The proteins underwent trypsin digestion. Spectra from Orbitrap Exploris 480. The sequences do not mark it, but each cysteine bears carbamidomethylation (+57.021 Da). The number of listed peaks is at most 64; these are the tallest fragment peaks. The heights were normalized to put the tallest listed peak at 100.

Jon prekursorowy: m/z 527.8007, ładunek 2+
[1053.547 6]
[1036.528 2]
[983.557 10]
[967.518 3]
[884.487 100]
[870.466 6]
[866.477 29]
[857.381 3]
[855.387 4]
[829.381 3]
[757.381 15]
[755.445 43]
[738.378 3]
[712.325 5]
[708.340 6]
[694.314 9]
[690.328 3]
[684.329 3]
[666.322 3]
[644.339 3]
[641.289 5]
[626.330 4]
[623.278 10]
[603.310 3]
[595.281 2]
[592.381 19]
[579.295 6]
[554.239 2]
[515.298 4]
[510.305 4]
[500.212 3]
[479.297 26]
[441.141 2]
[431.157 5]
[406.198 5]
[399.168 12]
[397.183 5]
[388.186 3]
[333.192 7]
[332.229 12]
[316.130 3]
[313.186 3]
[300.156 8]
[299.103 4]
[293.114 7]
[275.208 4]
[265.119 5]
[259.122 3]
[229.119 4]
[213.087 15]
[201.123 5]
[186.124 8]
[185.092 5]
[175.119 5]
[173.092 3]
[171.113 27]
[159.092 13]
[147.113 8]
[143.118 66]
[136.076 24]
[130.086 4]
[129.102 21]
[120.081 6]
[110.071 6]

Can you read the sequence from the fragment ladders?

The 2+ precursor at m/z 527.8007 corresponds to a neutral mass of 1053.587 Da.

y ions, from the C-terminus, starting at water plus a proton (19.018):
y1 147.113: +128.095 = K
y2 275.208: +128.095 = K
y3 332.229: +57.021 = G
y4 479.297: +147.068 = F
y5 592.381: +113.084 = L/I
y6 755.445: +163.064 = Y
y7 884.487: +129.042 = E
y8 983.557: +99.070 = V
From the final y ion to the full peptide (MH+): 71.04 = A

b ladder, read from the N-terminal end, beginning with a proton (1.007):
b2 171.113: +170.106 = a mass that would fit A + V, or G + L/I
b3 300.156: +129.043 = E

With a calculated mass of 1053.586 Da, AVEYLFGKK is the matched peptide. The steps do not tell L from I, so the letters chosen there are not shown by the ladders.

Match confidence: 99%
Assigned peaks: 147.113 is y1; 275.208 is y2; 332.229 is y3; 479.297 is y4; 592.381 is y5; 755.445 is y6; 884.487 is y7; 983.557 is y8; 171.113 is b2; 300.156 is b3; 129.102 is y1-H2O; 130.086 is y1-NH3; 866.477 is y7-H2O; 143.118 is a2; 186.124 is internal GK; 201.123 is internal VE-CO; 229.119 is internal VE; 265.119 is internal EY-CO; 293.114 is internal EY; 333.192 is internal FGK; 388.186 is internal EYL-H2O; 406.198 is internal EYL; 120.081 is imm F; 136.076 is imm Y
Probable second peptide in the scan: EERPEAYEWM(ox)VK (3+), giving 579.295 is y4; 641.289 is b5; 708.340 is y5; 712.325 is b6